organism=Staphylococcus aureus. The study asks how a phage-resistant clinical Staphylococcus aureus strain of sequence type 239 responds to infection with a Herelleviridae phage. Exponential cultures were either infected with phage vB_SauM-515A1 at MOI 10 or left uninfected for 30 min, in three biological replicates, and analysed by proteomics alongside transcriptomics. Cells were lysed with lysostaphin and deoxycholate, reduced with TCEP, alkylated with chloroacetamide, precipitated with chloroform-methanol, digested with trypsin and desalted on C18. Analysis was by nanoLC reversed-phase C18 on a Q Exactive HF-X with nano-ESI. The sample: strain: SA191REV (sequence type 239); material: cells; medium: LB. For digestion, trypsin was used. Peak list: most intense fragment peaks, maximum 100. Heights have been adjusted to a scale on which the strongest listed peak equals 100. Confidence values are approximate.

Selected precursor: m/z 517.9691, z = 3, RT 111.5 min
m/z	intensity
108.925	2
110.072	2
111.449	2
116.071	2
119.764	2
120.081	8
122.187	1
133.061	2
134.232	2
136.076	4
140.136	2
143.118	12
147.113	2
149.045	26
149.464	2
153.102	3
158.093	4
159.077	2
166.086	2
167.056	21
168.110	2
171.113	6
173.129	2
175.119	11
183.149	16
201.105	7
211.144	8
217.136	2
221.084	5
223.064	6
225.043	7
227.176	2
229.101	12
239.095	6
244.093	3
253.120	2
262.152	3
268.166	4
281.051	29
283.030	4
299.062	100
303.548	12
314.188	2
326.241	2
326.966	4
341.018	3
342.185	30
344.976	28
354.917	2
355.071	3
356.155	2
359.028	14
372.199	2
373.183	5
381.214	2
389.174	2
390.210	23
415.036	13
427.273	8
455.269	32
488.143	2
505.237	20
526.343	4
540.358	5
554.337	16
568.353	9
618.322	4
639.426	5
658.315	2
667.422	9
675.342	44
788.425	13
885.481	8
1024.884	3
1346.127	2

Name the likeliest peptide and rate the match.
1. IPMLLVPLGLDQSR, almost certain, 99%

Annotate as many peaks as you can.
y1-NH3: 158.093
y1: 175.119
a2: 183.149
b2: 211.144
y4^2: 253.120
y2: 262.152
PLG internal: 268.166
a3: 314.188
LLV internal: 326.241
b3: 342.185
y3-H2O: 372.199
y3-NH3: 373.183
y3: 390.210
a4: 427.273
b4: 455.269
y4: 505.237
a5: 540.358
PMLLV internal: 554.337
b5: 568.353
y5: 618.322
a6: 639.426
y6-NH3: 658.315
b6: 667.422
y6: 675.342
y7: 788.425
y8: 885.481

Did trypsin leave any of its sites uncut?
The peptide contains none.

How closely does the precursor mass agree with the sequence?
0.0 ppm, based on a calculated m/z of 517.9691.

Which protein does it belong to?
UDP-N-acetylglucosamine--N-acetylmuramyl-(pentapeptide) pyrophosphoryl-undecaprenol N-acetylglucosamine transferase (murG, P65481), residues 274 to 287.

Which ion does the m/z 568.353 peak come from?
Ion b5 is the peak at m/z 568.353: the first 5 residues (IPMLL), charge 1+.